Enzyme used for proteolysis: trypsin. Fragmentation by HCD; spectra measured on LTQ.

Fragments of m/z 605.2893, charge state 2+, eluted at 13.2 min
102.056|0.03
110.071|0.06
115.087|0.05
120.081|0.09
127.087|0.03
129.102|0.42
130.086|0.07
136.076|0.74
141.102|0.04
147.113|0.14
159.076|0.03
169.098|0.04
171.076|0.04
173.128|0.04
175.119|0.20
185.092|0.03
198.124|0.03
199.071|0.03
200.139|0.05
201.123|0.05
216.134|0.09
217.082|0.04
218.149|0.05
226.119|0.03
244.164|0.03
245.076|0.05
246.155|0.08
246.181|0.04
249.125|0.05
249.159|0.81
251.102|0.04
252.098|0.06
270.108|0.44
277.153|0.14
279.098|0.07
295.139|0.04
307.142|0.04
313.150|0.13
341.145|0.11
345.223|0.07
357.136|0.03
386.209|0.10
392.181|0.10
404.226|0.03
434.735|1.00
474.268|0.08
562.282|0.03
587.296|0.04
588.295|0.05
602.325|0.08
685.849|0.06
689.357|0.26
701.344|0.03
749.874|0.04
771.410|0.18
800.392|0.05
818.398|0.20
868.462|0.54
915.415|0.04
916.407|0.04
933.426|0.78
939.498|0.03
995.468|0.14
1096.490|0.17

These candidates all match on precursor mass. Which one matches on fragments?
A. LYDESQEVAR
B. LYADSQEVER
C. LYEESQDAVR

(A)
For the b and y ions, the match counts are 11 for A, 4 for B and 5 for C.

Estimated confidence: 0.99
Assignments:
- immonium E, 102.056
- immonium Y, 136.076
- y1, 175.119
- ES-H2O internal, 199.071
- ES internal, 217.082
- DE internal, 245.076
- y2, 246.155
- a2, 249.159
- YD-CO internal, 251.102
- b2, 277.153
- YD internal, 279.098
- y3, 345.223
- b3, 392.181
- y4, 474.268
- y5, 602.325
- y6, 689.357
- y7-H2O, 800.392
- y7, 818.398
- y8-H2O, 915.415
- y8-NH3, 916.407
- y8, 933.426
- y9, 1096.490